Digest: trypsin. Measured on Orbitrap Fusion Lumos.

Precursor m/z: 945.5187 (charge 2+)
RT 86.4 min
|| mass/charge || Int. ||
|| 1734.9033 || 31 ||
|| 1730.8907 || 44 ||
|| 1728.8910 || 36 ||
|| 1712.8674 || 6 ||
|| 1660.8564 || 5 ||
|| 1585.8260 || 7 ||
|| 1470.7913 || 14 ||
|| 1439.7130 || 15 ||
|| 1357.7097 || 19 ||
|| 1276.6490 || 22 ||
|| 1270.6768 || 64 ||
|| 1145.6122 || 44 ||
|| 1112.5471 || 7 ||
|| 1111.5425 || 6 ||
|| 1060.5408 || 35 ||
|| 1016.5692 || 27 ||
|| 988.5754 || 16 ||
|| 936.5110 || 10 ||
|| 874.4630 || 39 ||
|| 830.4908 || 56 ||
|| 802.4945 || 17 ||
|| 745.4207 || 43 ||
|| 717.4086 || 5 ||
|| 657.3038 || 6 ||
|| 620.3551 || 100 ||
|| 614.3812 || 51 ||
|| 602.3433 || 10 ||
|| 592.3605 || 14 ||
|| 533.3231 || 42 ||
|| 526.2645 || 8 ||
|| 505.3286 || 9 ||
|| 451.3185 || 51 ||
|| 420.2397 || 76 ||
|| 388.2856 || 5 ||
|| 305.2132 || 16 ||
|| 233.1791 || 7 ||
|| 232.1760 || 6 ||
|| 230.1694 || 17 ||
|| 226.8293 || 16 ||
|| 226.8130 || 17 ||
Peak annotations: 451.3185 y1 +K(tmtpro), 614.3812 y2 +Y, 745.4207 y3 +M, 874.4630 y4 +E, 1060.5408 y5 +W, 1270.6768 y7 +PL, 1357.7097 y8 +S, 1470.7913 y9 +L, 420.2397 b1 +(tmtpro)-D, 533.3231 b2 +L, 620.3551 b3 +S, 717.4086 b4 +P, 830.4908 b5 +L, 1016.5692 b6 +W, 1145.6122 b7 +E, 1276.6490 b8 +M, 1439.7130 b9 +Y, 602.3433 b3-18, 505.3286 a2, 592.3605 a3, 802.4945 a5, 988.5754 a6, 936.5110 precursor-18^2, 526.2645 int PLWE, 657.3038 int PLWEM, 305.2132 whole tag
Sequences that fit:
1. (tmtpro)-DLSPLWEMYK(tmtpro) | confident, 99%
Modifications: a TMTpro tag on the N-terminus and a TMTpro tag on K10
Theoretical neutral mass: 1889.0254 Da
Error: -1.4 ppm
Bond coverage: 9 of 9
Residues whose order the peaks leave open: none